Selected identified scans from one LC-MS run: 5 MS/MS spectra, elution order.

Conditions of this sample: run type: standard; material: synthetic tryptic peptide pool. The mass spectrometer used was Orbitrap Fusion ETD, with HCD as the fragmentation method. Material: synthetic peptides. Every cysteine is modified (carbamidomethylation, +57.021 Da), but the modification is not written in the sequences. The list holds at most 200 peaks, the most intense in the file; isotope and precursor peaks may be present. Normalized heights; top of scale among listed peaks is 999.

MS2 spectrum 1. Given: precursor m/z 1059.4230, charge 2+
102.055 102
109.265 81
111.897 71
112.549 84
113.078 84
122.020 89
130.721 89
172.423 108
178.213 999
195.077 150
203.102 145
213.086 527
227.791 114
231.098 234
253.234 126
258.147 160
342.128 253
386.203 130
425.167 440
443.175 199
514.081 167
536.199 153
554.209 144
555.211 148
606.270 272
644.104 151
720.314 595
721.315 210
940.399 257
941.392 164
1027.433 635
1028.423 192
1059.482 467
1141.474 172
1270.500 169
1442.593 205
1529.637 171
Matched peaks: 1027.43: y9, 720.31: y6, 213.09: b2-18, 606.27: y5, 940.40: y8, 342.13: b3-18, 231.10: b2, 721.32: y6 isotope, 443.18: b4-18, 1028.42: y9 isotope, 1141.47: y10, 1270.50: y11, 941.39: y8 isotope, 258.15: y2-17, 203.10: a2, 386.20: y3-18, 102.06: a1
Candidate: ETETESGNENSGYNSDEQK
Est. probability: 90%
PTMs: none; Neutral mass: 2116.831 Da; Order not shown by the fragments: E1-T2, E3-N8, G12-Y13, S15-K19

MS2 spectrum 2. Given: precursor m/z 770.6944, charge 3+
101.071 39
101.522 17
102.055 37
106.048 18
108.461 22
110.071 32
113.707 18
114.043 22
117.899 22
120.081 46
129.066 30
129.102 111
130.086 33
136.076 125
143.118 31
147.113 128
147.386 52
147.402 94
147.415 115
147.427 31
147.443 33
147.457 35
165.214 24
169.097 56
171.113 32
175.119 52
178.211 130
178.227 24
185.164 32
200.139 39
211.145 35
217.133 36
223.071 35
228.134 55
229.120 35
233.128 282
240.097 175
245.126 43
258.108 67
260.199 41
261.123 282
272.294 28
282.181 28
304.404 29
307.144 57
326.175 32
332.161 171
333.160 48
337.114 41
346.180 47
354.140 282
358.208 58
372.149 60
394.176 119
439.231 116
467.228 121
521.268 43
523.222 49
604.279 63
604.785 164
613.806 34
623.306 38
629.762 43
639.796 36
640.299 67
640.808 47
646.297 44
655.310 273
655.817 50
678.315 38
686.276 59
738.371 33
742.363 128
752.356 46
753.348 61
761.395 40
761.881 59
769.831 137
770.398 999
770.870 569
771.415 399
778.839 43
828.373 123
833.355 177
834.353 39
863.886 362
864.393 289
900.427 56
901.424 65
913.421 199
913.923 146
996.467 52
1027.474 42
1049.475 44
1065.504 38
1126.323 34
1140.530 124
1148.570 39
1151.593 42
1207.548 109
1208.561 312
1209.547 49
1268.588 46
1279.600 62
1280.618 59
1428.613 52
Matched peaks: 863.89: y14^2+, 864.39: y14^2+ isotope, 354.14: b3-18, 913.42: y15^2+, 833.36: y6, 240.10: b2-18, 913.92: y15^2+ isotope, 147.11: y1, 136.08: immonium Y, 1140.53: y9, 828.37: y13^2+, 467.23: b4-18, 394.18: y3, 129.10: y1-18, 258.11: b2, 372.15: b3, 686.28: y5, 307.14: y2, 1428.61: y11, 523.22: y4, 1209.55: b11-18, 1268.59: y10, 120.08: immonium F, 778.84: y12^2+, 834.35: y6 isotope, 101.07: immonium Q, 1065.50: y8-18, 102.06: a1, 130.09: y1-17, 110.07: immonium H
Candidate: EQNLVAVQCQGHIFYESCK
Est. probability: 99%
PTMs: only the fixed ones; Neutral mass: 2309.061 Da; Order not shown by the fragments: E1-Q2, G11-I13

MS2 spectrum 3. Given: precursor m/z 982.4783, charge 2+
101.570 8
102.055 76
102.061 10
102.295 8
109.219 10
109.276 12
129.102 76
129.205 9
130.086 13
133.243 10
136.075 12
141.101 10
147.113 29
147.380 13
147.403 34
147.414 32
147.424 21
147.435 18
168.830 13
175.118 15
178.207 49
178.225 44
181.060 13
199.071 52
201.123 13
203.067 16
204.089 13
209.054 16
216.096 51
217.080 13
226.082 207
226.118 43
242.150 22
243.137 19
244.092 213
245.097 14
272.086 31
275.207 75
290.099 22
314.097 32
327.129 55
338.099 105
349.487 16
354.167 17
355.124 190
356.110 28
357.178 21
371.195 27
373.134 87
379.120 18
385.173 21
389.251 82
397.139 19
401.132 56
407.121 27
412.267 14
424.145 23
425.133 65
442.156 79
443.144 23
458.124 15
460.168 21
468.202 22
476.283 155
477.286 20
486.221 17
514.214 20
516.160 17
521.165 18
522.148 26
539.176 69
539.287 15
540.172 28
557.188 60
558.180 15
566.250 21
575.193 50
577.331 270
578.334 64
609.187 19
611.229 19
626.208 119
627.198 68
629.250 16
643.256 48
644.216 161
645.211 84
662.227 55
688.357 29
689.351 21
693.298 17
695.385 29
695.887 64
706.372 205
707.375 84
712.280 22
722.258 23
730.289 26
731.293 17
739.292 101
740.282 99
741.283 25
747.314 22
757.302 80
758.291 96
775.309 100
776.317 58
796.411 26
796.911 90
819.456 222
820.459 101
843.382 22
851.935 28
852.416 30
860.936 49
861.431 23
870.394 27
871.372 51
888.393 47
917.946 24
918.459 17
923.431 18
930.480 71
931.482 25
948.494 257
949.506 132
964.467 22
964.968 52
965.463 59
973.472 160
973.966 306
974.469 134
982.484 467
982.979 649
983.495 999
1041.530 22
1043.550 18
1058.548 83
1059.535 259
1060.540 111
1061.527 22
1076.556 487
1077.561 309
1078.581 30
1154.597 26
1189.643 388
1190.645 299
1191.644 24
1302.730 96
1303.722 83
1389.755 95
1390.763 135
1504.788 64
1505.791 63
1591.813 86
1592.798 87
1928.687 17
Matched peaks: 983.50: parent^2+ 2nd isotope, 982.98: parent^2+ isotope, 1076.56: y9, 982.48: parent^2+, 1189.64: y10, 1077.56: y9 isotope, 973.97: parent-17^2+, 1190.65: y10 isotope, 577.33: y5, 1059.54: y9-17, 948.49: y8, 819.46: y7, 244.09: b2, 226.08: b2-18, 706.37: y6, 355.12: b3-18, 644.22: b6-18, 973.47: parent-18^2+, 476.28: y4, 1390.76: y12 isotope, 974.47: parent-17^2+ isotope, 949.51: y8 isotope, 1060.54: y9-17 isotope, 820.46: y7 isotope, 775.31: b7, 1302.73: y11, 758.29: b7-17, 1389.76: y12, 1592.80: y14 isotope, 373.13: b3, 1591.81: y14, 645.21: b6-18 isotope, 707.38: y6 isotope, 1303.72: y11 isotope, 1058.55: y9-18, 389.25: y3, 757.30: b7-18, 442.16: b4-18, 129.10: y1-18, 102.06: a1, 275.21: y2, 930.48: y8-18, 578.33: y5 isotope, 1504.79: y13, 1505.79: y13 isotope, 557.19: b5-18, 776.32: b7 isotope, 662.23: b6, 199.07: ES-18 internal, 216.10: a2, 871.37: b8-17, 575.19: b5, 860.94: y15^2+, 888.39: b8, 272.09: SDS-18 internal, 852.42: y15-17^2+, 1078.58: y9 2nd isotope, 147.11: y1, 688.36: y6-18, 695.39: y12^2+, 356.11: b3-17, 851.94: y15-18^2+, 371.20: IQE internal, 870.39: b8-18, 796.41: y14^2+, 931.48: y8-18 isotope, 1191.64: y10 2nd isotope, 917.95: y16^2+, 443.14: b4-17, 861.43: y15^2+ isotope, 290.10: SDS internal, 747.31: a7, 242.15: IQ internal, 1061.53: y9-17 2nd isotope, 460.17: b4, 689.35: y6-17, 477.29: y4 isotope, 243.14: EL internal, 918.46: y16^2+ isotope, 203.07: SD internal, 245.10: b2 isotope, 217.08: ES internal, 130.09: y1-17, 201.12: SL internal
Candidate: ENESDSLIQELETSNKK
Est. probability: 99%
PTMs: none; Neutral mass: 1962.942 Da; Order not shown by the fragments: none

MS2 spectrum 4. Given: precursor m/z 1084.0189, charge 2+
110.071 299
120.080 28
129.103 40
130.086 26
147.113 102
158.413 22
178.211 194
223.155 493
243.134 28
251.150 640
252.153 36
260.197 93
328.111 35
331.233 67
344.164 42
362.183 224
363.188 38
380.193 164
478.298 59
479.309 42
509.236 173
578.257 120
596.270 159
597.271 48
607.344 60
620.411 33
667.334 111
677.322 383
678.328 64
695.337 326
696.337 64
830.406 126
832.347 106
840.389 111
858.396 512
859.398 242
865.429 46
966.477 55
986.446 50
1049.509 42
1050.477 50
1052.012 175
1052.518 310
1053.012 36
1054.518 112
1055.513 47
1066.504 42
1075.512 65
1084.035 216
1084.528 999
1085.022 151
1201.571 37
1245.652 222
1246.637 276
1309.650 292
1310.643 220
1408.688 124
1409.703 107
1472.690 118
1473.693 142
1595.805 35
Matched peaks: 251.15: b2, 858.40: b7, 223.16: a2, 677.32: b6-18, 695.34: b6, 1052.52: parent-64^2+ isotope, 110.07: immonium H, 859.40: b7 isotope, 362.18: b3-18, 1052.01: parent-64^2+, 509.24: b4, 380.19: b3, 596.27: b5, 1473.69: y12 isotope, 830.41: a7, 1408.69: y12-64, 578.26: b5-18, 1472.69: y12, 1054.52: b9, 667.33: a6, 840.39: b7-18, 1409.70: y12-64 isotope, 147.11: y1, 260.20: y2, 331.23: y3, 1075.51: parent-17^2+, 696.34: b6 isotope, 678.33: b6-18 isotope, 607.34: y5, 478.30: y4, 966.48: y8, 597.27: b5 isotope, 1055.51: b9 isotope, 865.43: y7, 344.16: PVM(+15.99) internal, 1049.51: y9-64, 129.10: y1-18, 363.19: b3-18 isotope, 1053.01: parent-64^2+ 2nd isotope, 252.15: b2 isotope, 120.08: immonium F, 243.13: LE internal, 130.09: y1-17
Candidate: HLEESVYPVM(+15.99)TEEEFALK
Est. probability: 99%
PTMs: oxidation on M10; Neutral mass: 2166.023 Da; Order not shown by the fragments: H1-L2, P8-V9

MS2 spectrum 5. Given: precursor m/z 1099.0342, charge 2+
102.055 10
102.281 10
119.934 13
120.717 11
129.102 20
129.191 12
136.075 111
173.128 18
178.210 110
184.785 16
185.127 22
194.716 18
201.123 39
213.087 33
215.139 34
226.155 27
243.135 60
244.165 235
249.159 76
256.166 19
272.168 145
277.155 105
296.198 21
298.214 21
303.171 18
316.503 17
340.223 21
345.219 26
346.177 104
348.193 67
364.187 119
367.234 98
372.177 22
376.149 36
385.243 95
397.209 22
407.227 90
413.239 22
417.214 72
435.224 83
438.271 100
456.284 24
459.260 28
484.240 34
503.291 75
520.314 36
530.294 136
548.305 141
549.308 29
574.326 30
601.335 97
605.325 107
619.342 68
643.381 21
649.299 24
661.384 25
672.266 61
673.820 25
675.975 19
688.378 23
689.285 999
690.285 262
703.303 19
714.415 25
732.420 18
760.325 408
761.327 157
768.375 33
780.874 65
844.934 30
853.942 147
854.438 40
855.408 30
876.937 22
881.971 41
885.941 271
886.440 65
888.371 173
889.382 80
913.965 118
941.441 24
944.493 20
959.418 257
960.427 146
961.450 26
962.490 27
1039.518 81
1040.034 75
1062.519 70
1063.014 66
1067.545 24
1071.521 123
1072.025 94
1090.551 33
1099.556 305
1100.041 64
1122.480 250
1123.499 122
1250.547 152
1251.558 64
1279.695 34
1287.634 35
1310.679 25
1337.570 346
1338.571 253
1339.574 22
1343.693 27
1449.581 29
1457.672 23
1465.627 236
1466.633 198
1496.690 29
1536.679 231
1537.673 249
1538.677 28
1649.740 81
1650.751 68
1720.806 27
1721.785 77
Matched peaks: 689.29: y5, 760.33: y6, 1337.57: y11, 690.29: y5 isotope, 959.42: y8, 1338.57: y11 isotope, 1122.48: y9, 1537.67: y13 isotope, 1465.63: y12, 1536.68: y13, 1466.63: y12 isotope, 888.37: y7, 761.33: y6 isotope, 1250.55: y10, 960.43: y8 isotope, 272.17: y2, 548.31: b5, 530.29: b5-18, 1123.50: y9 isotope, 364.19: b3, 136.08: immonium Y, 277.16: b2, 346.18: b3-18, 385.24: LSLA internal, 1649.74: y14, 889.38: y7 isotope, 249.16: a2, 1650.75: y14 isotope, 1251.56: y10 isotope, 672.27: y5-17, 201.12: LS internal, 520.31: a5, 549.31: b5 isotope, 459.26: b4-18, 1538.68: y13 2nd isotope, 1720.81: y15, 661.38: b6, 714.42: b7-18, 185.13: LA internal, 1339.57: y11 2nd isotope, 298.21: LAL internal, 643.38: b6-18, 256.17: ALA internal, 173.13: LS-28 internal, 732.42: b7
Candidate: YLSLALAQSQYAQAPCCPR
Est. probability: 99%
PTMs: only the fixed ones; Neutral mass: 2196.054 Da; Order not shown by the fragments: Y1-L2, P15-C17, P18-R19